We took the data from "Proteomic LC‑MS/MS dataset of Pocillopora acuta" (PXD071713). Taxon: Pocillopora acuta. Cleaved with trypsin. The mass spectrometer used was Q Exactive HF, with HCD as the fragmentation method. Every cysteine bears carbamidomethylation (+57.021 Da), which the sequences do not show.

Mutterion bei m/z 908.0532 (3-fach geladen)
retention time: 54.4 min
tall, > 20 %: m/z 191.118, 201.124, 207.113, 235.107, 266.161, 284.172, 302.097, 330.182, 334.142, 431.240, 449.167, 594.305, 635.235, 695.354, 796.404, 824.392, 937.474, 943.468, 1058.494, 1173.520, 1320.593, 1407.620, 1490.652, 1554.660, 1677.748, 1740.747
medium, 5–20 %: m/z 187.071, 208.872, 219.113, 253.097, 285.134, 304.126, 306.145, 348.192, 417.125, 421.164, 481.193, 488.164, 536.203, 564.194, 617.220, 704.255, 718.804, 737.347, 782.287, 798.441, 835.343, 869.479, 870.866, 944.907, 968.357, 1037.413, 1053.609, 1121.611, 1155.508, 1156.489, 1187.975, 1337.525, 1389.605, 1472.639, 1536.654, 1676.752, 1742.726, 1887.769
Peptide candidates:
* LSFADDGEFWM(ox)SFDDFTTYFHK, 0.99
Modified residues: oxidation on M11
Molecular formula: C128H164N26O39S
Calculated mass: 2721.1370 Da
Mass error: +0.3 ppm
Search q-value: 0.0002
Measured neutral mass: 2721.138 Da
Residues whose order the peaks leave open: L1-S2, A4-E8, H21-K22
Matched peaks: 187.07 is int AD | 191.12 is int FA-CO | 201.12 is b2 | 207.11 is int SF-CO | 219.11 is int FA | 235.11 is int SF | 266.16 is y2-H2O | 284.17 is y2 | 285.13 is int FH | 302.10 is int ADD | 306.15 is int SFA | 330.18 is b3-H2O | 334.14 is int FAD | 348.19 is b3 | 417.13 is int DDGE | 431.24 is y3 | 449.17 is int FADD | 481.19 is int FWM(ox) | 594.31 is y4 | 695.35 is y5 | 796.40 is y6 | 835.34 is b8 | 870.87 is y13++ | 943.47 is y7 | 1058.49 is y8 | 1155.51 is y9-H2O | 1156.49 is y9-NH3 | 1173.52 is y9 | 1187.98 is y19++ | 1320.59 is y10 | 1389.61 is y11-H2O | 1407.62 is y11 | 1490.65 is y12-CH4SO | 1536.65 is y12-H2O | 1554.66 is y12 | 1740.75 is y13